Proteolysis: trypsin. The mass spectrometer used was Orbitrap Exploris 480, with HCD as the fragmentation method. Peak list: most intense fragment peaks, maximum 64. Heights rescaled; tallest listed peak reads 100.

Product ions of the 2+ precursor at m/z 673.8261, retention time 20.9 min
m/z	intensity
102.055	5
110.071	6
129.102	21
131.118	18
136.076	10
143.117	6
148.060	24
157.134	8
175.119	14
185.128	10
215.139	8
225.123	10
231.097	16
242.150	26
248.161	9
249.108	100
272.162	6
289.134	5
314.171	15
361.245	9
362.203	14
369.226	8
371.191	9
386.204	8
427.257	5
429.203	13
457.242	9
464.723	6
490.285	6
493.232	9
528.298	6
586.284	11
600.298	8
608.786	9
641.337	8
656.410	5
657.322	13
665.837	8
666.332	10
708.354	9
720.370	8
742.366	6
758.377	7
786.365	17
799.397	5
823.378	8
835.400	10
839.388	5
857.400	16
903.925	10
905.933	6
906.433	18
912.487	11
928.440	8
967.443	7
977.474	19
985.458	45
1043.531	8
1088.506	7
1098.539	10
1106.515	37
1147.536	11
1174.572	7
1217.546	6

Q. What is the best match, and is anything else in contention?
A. DAKAAEAEAAGITE
Reliability: 99%

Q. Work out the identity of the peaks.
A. E immonium (102.06) | y1 (148.06) | internal IT (215.14) | y2-H2O (231.10) | y2 (249.11) | internal GIT (272.16) | b4 (386.20) | b9++ (429.20) | b5 (457.24) | b10++ (464.72) | b11++ (493.23) | b6 (586.28) | b13++ (600.30) | b7 (657.32) | b8 (786.37) | b9-H2O (839.39) | b9 (857.40) | b10 (928.44) | b11-H2O (967.44) | b11 (985.46) | b12 (1098.54)
Likely co-fragmented peptide: LQEAADNLMSAGK/2 at m/z 674.33, with b2 (242.15) | y4 (362.20) | b3 (371.19) | y7 (720.37) | y8 (835.40) | y9 (906.43) | y10 (977.47) | y11 (1106.52)